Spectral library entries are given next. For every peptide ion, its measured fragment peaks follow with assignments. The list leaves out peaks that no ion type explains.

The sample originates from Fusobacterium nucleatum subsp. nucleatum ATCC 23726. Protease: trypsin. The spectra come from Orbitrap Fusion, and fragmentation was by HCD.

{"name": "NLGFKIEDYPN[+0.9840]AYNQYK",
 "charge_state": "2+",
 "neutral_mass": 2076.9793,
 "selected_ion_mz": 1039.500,
 "mass": [200.139,228.134,285.156,310.176,552.279,673.404,786.379,917.472,998.458,1161.524,1405.590],
 "relInt": [53,100,72,23,37,27,37,31,49,33,23],
 "assignment": ["a2","b2","b3","y2","y4","b6","y6","b8","y8","y9","y11"]}
Estimated confidence: firm

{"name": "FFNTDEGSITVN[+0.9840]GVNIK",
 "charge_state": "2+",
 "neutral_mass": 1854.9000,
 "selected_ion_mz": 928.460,
 "mass": [173.129,187.144,188.103,198.088,200.140,201.123,215.139,216.098,217.082,228.135,245.077,260.197,262.119,267.150,271.141,272.125,295.145,345.156,357.214,363.168,374.241,386.168,409.188,473.309,530.331,628.332,645.358,744.427,845.475,958.558,1045.589,1102.612,1231.657,1346.683],
 "relInt": [7,17,5,8,11,14,13,19,6,7,6,11,15,69,10,5,30,5,11,6,33,10,12,9,58,8,100,25,44,15,12,24,10,8],
 "assignment": ["int. SI-CO","int. IT-CO","int. NT-CO","int. NT-H2O","int. NI-CO","int. SI","int. IT","int. NT","int. TD","int. NI","int. DE","y2","int. FN","a2","int. GVN","int. VN[+0.9840]G","b2","int. FNT-H2O","y3-NH3","int. FNT","y3","int. N[+0.9840]GVN","b3","y4","y5","y6-NH3","y6","y7","y8","y9","y10","y11","y12","y13"]}
Estimated confidence: firm